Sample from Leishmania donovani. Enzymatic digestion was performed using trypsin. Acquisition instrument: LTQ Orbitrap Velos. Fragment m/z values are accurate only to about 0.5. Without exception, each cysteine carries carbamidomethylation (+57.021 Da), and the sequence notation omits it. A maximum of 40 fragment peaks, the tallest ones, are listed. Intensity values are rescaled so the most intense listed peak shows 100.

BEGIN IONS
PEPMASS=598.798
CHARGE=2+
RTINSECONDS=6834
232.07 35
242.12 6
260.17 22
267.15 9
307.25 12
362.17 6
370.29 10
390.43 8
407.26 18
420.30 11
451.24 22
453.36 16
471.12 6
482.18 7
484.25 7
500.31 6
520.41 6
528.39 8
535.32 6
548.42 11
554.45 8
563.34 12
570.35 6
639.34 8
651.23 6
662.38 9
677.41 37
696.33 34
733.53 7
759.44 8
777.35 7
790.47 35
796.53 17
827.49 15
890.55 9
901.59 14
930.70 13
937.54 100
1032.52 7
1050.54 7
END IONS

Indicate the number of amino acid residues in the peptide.
Its length is 9 residues.

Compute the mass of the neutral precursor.
Subtract 1.00728 from the m/z and multiply the result by 2: 1195.581 Da.

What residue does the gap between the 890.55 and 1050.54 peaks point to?
A gap of 159.99 fits cysteine (C) with carbamidomethylation, residue mass 160.03.

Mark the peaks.
y2+ +CK at 307.25, y3+ +I at 420.30, y4+ +Q at 548.42, y5+ +E at 677.41, y6+ +L at 790.47, y7+ +F at 937.54, b2+ +CV at 260.17, b3+ +F at 407.26, b4+ +L at 520.41, b6+ +EQ at 777.35, b7+ +I at 890.55, b8+ +C at 1050.54, b2-H2O+ at 242.12, b6-H2O+ at 759.44, b8-H2O+ at 1032.52, a2+ at 232.07

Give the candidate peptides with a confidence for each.
CVFLEQICK - very strong, 99%